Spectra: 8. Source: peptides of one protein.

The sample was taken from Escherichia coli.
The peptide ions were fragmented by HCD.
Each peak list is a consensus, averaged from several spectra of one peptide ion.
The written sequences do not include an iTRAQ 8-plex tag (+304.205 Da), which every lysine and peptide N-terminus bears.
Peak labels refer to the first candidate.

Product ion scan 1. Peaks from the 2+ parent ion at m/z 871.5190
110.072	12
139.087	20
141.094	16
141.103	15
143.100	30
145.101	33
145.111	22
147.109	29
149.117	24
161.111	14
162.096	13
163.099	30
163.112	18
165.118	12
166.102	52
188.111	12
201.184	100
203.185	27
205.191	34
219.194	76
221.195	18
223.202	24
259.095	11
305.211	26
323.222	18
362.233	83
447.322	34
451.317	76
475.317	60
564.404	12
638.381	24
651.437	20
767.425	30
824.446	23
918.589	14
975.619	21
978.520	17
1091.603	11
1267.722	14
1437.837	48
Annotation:
- 451.317: y1 +K
- 564.404: y2 +I
- 651.437: y3 +S
- 918.589: y6 +PGI
- 975.619: y7 +G
- 1267.722: y9 +YE
- 362.233: b1 +G
- 475.317: b2 +I
- 638.381: b3 +Y
- 767.425: b4 +E
- 824.446: b5 +G
- 978.520: b7 +PG
- 1091.603: b8 +I
- 447.322: a2
- 305.211: intact tag
Sequences that fit: {"GIYEGPGISIK": 0.99}

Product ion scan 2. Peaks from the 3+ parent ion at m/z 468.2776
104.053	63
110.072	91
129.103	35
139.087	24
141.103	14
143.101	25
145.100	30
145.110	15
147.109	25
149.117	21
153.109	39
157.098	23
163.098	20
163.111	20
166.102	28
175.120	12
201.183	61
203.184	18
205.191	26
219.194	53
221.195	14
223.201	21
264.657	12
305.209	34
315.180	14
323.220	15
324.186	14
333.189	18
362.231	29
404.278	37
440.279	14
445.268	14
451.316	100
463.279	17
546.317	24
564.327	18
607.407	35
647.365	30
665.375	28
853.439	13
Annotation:
- 451.316: y1 +K
- 607.407: y3 +GV
- 362.231: b1 +G
- 463.279: b2 +T
- 564.327: b3 +T
- 665.375: b4 +T
- 853.439: b6 +MG
- 445.268: b2-H2O
- 546.317: b3-H2O
- 647.365: b4-H2O
- 104.053: Imm-M
- 305.209: intact tag
Sequences that fit: {"GTTTMGVK": 0.99}

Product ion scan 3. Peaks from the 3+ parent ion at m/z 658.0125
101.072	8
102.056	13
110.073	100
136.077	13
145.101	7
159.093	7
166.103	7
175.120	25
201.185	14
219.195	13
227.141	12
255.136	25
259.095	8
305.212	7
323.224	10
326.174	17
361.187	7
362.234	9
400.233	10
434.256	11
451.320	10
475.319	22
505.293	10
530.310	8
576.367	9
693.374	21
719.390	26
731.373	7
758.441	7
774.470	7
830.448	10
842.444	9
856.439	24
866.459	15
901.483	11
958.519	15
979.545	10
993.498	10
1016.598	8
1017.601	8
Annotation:
- 175.120: y1 +R
- 530.310: y5
- 693.374: y6 +Y
- 856.439: y7 +Y
- 993.498: y8 +H
- 434.256: b1 +E
- 505.293: b2 +A
- 719.390: b4 +VD
- 866.459: b5 +F
- 979.545: b6 +L
- 576.367: a3
- 101.072: Imm-Q
- 102.056: Imm-E
- 110.073: Imm-H
- 136.077: Imm-Y
- 305.212: intact tag
Sequences that fit: {"EAVDFLHYYAGQVR": 0.99}

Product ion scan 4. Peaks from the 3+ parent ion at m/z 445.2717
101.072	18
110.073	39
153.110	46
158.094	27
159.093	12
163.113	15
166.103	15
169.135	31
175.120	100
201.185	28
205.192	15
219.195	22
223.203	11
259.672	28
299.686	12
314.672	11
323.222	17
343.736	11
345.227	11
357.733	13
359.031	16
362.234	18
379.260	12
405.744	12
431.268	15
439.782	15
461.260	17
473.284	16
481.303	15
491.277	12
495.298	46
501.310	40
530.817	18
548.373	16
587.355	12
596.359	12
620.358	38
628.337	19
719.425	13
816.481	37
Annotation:
- 175.120: y1 +R
- 345.227: y3 +AV
- 473.284: y4 +Q
- 620.358: y5 +F
- 719.425: y6 +V
- 816.481: y7 +P
- 362.234: b1 +G
- 259.672: b2^2+ +R
- 357.733: b4^2+ +PV
- 431.268: b5^2+ +F
- 495.298: b6^2+ +Q
- 530.817: b7^2+ +A
- 158.094: y1-NH3
- 501.310: b2-NH3
- 299.686: b3-NH3^2+
- 101.072: Imm-Q
Sequences that fit: {"GRPVFQAVR": 0.99}

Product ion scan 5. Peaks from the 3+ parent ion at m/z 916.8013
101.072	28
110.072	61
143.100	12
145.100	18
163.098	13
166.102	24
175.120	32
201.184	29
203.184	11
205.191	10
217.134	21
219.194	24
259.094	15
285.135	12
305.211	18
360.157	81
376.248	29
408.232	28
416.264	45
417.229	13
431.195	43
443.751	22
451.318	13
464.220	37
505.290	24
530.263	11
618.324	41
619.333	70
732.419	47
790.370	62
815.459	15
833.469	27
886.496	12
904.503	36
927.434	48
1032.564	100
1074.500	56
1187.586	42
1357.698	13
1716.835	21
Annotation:
- 175.120: y1 +R
- 416.264: y3 +QL
- 618.324: y5 +SD
- 790.370: y7 +GD
- 927.434: y8 +H
- 464.220: y8^2+
- 1074.500: y9 +F
- 1187.586: y10 +I
- 1357.698: y12 +AV
- 1716.835: y15 +PFD
- 376.248: b1 +A
- 505.290: b2 +E
- 619.333: b3 +N
- 732.419: b4 +I
- 833.469: b5 +T
- 904.503: b6 +A
- 1032.564: b7 +Q
- 815.459: b5-H2O
- 886.496: b6-H2O
- 285.135: int FH
- 360.157: int PFD
- 431.195: int PFDA
- 530.263: int PFDAV
- 101.072: Imm-Q
- 110.072: Imm-H
- 305.211: intact tag
Sequences that fit: {"AENITAQPFDAVIFHGDSDQLR": 0.99}

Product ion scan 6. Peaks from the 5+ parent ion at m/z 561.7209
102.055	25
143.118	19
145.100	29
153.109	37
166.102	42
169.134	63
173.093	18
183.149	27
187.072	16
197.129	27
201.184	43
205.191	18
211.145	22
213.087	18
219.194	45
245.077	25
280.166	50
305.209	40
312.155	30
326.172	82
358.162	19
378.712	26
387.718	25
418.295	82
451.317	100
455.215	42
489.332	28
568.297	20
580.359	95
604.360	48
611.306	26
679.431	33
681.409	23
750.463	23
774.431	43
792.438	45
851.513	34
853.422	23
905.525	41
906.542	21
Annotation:
- 451.317: y1 +K
- 580.359: y2 +E
- 679.431: y3 +V
- 750.463: y4 +A
- 851.513: y5 +T
- 418.295: b1 +I
- 489.332: b2 +A
- 604.360: b3 +D
- 792.438: b5 +TS
- 905.525: b6 +L
- 774.431: b5-H2O
- 312.155: int DPV
- 326.172: int PLD
- 358.162: int LDE
- 455.215: int PLDE
- 568.297: int PLDEL
- 102.055: Imm-E
- 305.209: intact tag
- 906.542: b6 13C
Sequences that fit: {"IADTSLPLDELVADPVTAVEK": 0.99}

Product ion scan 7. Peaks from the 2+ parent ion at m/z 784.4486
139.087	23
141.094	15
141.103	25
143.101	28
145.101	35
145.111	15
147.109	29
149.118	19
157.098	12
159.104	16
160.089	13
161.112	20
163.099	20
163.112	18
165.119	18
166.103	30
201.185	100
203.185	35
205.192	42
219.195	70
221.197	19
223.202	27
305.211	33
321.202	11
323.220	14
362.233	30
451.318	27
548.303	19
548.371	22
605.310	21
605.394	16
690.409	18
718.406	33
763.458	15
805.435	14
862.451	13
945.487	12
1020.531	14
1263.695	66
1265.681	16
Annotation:
- 451.318: y1 +K
- 548.371: y2 +P
- 605.394: y3 +G
- 763.458: y5 +GT
- 362.233: b1 +G
- 548.303: b3 +GE
- 605.310: b4 +G
- 718.406: b5 +L
- 805.435: b6 +S
- 862.451: b7 +G
- 1020.531: b9 +TG
- 945.487: b8-H2O
- 690.409: a5
- 305.211: intact tag
Sequences that fit: {"GGEGLSGTGPK": 0.99}

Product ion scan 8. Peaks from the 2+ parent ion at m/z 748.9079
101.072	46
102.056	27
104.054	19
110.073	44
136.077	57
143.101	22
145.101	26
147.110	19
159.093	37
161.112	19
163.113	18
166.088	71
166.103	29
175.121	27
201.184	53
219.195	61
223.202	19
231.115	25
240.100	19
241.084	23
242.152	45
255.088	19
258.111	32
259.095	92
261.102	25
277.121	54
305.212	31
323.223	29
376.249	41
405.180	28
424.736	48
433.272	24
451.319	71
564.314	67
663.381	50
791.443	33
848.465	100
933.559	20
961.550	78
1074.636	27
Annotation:
- 166.088: y1 +F
- 376.249: b1 +A
- 433.272: b2 +G
- 564.314: b3 +M
- 663.381: b4 +V
- 791.443: b5 +Q
- 848.465: b6 +G
- 961.550: b7 +L
- 1074.636: b8 +L
- 277.121: y2-H2O
- 405.180: y3-H2O
- 933.559: a7
- 101.072: Imm-Q
- 102.056: Imm-E
- 104.054: Imm-M
- 305.212: intact tag
Sequences that fit: {"AGMVQGLLQEF": 0.99}

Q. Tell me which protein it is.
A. Bifunctional protein PutA (putA, P09546).

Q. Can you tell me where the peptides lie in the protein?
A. GTTTMGVK (2-9), AGMVQGLLQEF (145-155), GIYEGPGISIK (319-329), IADTSLPLDELVADPVTAVEK (570-590), EAVDFLHYYAGQVR (745-758), GRPVFQAVR (979-987), GGEGLSGTGPK (1089-1099), AENITAQPFDAVIFHGDSDQLR (1245-1266).

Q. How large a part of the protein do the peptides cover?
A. 8%, that is 107 of 1320 residues.